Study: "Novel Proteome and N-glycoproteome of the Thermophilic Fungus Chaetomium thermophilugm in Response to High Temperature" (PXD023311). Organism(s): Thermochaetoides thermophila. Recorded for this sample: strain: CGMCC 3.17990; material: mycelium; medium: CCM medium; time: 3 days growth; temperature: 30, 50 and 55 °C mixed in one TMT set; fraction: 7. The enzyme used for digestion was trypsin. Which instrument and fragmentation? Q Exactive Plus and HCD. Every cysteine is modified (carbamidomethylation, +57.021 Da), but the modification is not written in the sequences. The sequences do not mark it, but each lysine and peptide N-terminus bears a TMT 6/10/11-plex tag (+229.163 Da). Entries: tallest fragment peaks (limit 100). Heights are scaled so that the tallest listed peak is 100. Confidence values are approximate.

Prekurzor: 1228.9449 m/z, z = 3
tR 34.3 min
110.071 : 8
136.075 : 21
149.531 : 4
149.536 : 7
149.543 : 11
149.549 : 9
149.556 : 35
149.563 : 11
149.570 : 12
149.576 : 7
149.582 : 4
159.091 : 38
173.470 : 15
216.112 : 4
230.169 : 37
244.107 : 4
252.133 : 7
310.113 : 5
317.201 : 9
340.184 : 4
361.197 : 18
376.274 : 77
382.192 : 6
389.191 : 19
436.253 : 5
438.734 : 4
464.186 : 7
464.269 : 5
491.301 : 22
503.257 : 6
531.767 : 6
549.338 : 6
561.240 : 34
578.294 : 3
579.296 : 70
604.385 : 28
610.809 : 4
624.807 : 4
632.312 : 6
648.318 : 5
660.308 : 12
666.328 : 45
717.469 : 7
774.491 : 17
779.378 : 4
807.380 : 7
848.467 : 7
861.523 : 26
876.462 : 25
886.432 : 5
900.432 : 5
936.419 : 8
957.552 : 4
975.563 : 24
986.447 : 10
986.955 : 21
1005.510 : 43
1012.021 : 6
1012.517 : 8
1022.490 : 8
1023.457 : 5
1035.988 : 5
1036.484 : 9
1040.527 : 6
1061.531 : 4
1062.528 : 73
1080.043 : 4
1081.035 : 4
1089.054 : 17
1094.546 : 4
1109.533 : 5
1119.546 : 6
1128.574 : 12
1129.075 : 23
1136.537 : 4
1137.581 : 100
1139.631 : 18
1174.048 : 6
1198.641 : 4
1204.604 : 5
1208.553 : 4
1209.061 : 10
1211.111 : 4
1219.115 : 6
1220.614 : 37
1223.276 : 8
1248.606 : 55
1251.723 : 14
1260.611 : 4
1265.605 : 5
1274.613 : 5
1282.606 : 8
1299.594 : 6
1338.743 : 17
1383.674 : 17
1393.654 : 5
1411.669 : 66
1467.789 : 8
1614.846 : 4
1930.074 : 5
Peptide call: SFDSPLEGWYPPGHGDVFESLYNSGILDK, 0.99
Elemental formula: C165[13C]8H248N36[15N]2O51; Calculated monoisotopic mass: 3683.8190 Da; Error: -1.7 ppm; Matched intensity: 78%; Protein match: UTP--glucose-1-phosphate uridylyltransferase (CTHT_0053750, G0SBJ0); Residues: 303-331; Protein's organism: Chaetomium thermophilum; Measured neutral mass: 3683.813 Da
Peak identities: 110.071 is imm(H); 136.075 is imm(Y); 159.091 is imm(W); 216.112 is internal GW-28; 230.169 is intact tag; 244.107 is internal GW; 252.133 is internal PPG; 310.113 is internal HGD; 317.201 is b1; 340.184 is internal PLE; 376.274 is y1; 389.191 is internal PPGH; 464.186 is internal PGHGD; 464.269 is b2; 491.301 is y2; 561.240 is internal PPGHGD; 579.296 is b3; 604.385 is y3; 648.318 is b4-18; 666.328 is b4; 717.469 is y4; 774.491 is y5; 848.467 is y13-18(2+); 861.523 is y6; 876.462 is b6; 900.432 is b14(2+); 957.552 is y7-18; 975.563 is y7; 986.447 is b16(2+); 986.955 is b16(2+) isotope; 1005.510 is b7; 1012.021 is y16(2+); 1012.517 is y16(2+) isotope; 1035.988 is b17(2+); 1036.484 is b17(2+) isotope; 1040.527 is y17(2+); 1062.528 is b8; 1080.043 is y18-18(2+); 1089.054 is y18(2+); 1109.533 is b18(2+); 1128.574 is y19-18(2+); 1129.075 is y19-17(2+); 1137.581 is y19(2+); 1174.048 is b19(2+); 1208.553 is b20-18(2+); 1219.115 is y20(2+); 1220.614 is a9; 1223.276 is p-17(3+); 1248.606 is b9; 1251.723 is y9; 1338.743 is y10; 1383.674 is a10; 1393.654 is b10-18; 1411.669 is b10; 1467.789 is y11; 1614.846 is y12